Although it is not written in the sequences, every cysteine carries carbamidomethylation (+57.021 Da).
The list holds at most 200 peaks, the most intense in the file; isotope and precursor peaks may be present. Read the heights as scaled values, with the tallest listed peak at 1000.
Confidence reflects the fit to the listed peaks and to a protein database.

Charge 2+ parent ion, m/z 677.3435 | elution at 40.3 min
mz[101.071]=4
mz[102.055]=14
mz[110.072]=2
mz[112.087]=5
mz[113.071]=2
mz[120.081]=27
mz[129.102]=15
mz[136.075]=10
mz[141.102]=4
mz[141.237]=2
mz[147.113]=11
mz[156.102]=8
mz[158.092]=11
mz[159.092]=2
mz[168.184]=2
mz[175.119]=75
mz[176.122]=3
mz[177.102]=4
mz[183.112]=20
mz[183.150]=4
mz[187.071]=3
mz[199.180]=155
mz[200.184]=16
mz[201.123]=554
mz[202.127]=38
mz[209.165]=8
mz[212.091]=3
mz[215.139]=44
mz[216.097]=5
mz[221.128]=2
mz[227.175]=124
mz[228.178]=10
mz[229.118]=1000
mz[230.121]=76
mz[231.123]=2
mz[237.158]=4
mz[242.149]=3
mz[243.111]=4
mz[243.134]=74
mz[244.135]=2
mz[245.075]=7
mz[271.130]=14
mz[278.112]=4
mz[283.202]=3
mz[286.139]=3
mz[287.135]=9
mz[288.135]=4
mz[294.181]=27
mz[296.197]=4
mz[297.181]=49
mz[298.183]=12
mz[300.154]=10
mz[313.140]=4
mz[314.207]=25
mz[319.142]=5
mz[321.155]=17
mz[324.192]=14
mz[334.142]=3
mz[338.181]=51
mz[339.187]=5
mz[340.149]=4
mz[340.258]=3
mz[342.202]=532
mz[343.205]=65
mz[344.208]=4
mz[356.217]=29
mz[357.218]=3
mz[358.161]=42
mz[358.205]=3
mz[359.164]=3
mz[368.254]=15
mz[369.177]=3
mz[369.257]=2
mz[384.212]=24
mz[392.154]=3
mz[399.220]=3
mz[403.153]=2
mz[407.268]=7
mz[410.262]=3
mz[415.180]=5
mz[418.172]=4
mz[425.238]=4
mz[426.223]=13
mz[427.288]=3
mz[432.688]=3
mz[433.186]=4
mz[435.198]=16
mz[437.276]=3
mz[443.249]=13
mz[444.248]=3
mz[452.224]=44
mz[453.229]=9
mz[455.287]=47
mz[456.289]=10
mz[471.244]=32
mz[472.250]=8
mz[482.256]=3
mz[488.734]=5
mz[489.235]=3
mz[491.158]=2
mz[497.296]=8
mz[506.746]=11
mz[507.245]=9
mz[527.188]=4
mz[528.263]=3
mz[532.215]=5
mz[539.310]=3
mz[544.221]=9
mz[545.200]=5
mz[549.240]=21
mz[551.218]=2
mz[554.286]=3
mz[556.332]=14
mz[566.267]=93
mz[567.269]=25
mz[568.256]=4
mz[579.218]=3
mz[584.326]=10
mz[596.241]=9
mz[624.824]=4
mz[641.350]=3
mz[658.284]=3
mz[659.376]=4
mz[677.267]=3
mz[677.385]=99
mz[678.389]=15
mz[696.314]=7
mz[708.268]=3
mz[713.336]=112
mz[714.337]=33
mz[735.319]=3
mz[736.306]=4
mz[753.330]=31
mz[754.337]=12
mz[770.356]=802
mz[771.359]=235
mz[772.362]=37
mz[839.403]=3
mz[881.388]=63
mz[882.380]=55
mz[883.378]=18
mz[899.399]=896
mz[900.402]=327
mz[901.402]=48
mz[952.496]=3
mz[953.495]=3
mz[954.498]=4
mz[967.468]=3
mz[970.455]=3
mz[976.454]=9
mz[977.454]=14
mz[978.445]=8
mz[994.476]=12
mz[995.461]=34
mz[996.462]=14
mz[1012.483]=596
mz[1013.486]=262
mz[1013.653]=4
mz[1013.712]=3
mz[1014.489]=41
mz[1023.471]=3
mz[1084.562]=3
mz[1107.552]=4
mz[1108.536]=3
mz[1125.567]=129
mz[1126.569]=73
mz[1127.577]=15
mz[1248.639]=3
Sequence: DLLLEGFNNYR
Estimated confidence: 99%
Calculated monoisotopic mass: 1352.6725 Da
Protein match: Myosin-10 (MYH10, P35580)
Labelled peaks: y1 = 175.12; y2 = 338.18; y3 = 452.22; y4 = 566.27; y5 = 713.34; y6 = 770.36; y7 = 899.40; y8 = 1012.48; y8^2 = 506.75; y9 = 1125.57; b2 = 229.12; b3 = 342.20; b4 = 455.29; b5 = 584.33; b6 = 641.35; y1-NH3 = 158.09; y2-NH3 = 321.16; y3-NH3 = 435.20; y4-NH3 = 549.24; y5-NH3 = 696.31; y6-NH3 = 753.33; y7-H2O = 881.39; y7-NH3 = 882.38; y8-H2O = 994.48; y8-NH3 = 995.46; y9-H2O = 1107.55; y9-NH3 = 1108.54; y9-H2O^2 = 554.29; b3-H2O = 324.19; b4-H2O = 437.28; a2 = 201.12; a3 = 314.21; a4 = 427.29; a5 = 556.33; int(EG) = 187.07; int(LL-CO) = 199.18; int(LE-CO) = 215.14; int(LL) = 227.18; int(LE) = 243.13; int(NY) = 278.11; int(LEG) = 300.15; int(GFN) = 319.14; int(EGF) = 334.14; int(LLL) = 340.26; int(LLE) = 356.22; int(NNY) = 392.15; int(GFNN) = 433.19; immonium E = 102.06; immonium R-NH3 = 112.09; immonium F = 120.08; immonium Y = 136.08; y1+i = 176.12; int(LL-CO)+i = 200.18; a2+i = 202.13; int(LL)+i = 228.18; b2+i = 230.12; b2+2i = 231.12; int(LE)+i = 244.14; y2+i = 339.19; b3+i = 343.21; b3+2i = 344.21; int(LLE)+i = 357.22; y3+i = 453.23; b4+i = 456.29; y8^2+i = 507.25; y4+i = 567.27; y5+i = 714.34; y6-NH3+i = 754.34; y6+i = 771.36; y6+2i = 772.36; y7-NH3+i = 883.38; y7+i = 900.40; y7+2i = 901.40; y8-NH3+i = 996.46; y8+i = 1013.49; y8+2i = 1014.49; y9+i = 1126.57; y9+2i = 1127.58

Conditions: Derived from Homo sapiens. Spectra were acquired by HCD fragmentation.